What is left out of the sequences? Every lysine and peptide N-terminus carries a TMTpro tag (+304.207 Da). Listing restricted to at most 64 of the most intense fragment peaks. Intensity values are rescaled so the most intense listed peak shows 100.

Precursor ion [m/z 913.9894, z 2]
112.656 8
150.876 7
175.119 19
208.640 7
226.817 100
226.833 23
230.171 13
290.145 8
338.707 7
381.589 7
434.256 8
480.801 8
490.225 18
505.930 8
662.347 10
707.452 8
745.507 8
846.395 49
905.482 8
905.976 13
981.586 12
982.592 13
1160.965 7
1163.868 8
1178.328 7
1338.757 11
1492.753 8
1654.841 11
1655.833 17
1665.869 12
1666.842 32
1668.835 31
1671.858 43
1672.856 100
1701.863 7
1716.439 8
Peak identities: 175.119 [y1 +R], 290.145 [y2 +D], 490.225 [y4 +AE], 846.395 [y8], 434.256 [b1 +E], 981.586 [b3 +KD], 905.482 [p-NH3(2+)], 905.976 [p-NH3(2+) 13C], 982.592 [b3 13C]
Best candidate: EKDGAVEAEDR
Match confidence: confident
Mods: only the fixed ones
Chemical formula: C64[13C]14H129N17[15N]4O28
Calculated monoisotopic mass: 1825.9667 Da
Precursor error: -1.3 ppm
Share of listed intensity explained: 22%

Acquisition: The proteins had been digested by trypsin. Spectra were acquired on Orbitrap Fusion Lumos.